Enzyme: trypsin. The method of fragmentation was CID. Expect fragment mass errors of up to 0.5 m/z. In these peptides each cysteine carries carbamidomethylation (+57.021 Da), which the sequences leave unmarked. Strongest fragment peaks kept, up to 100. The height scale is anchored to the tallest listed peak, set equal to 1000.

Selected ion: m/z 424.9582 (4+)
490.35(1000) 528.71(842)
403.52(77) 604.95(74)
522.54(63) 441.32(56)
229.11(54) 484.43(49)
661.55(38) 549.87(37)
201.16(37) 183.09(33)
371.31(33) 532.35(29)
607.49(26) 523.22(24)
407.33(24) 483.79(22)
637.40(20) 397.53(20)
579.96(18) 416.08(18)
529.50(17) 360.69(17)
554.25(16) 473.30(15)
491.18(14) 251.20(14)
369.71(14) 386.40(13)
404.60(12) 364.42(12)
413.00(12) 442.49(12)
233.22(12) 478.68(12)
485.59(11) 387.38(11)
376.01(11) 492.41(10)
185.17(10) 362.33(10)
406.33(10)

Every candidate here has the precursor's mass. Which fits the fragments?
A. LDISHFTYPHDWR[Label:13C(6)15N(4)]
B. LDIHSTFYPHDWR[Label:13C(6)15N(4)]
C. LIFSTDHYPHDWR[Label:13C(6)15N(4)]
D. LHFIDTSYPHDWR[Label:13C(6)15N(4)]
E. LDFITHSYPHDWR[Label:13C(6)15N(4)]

E.

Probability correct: 0.99
Assignments:
201.16  a2
229.11  b2
371.31  y2
490.35  y11+++
528.71  y12+++ or b9-H2O++
604.95  y9++
661.55  y10++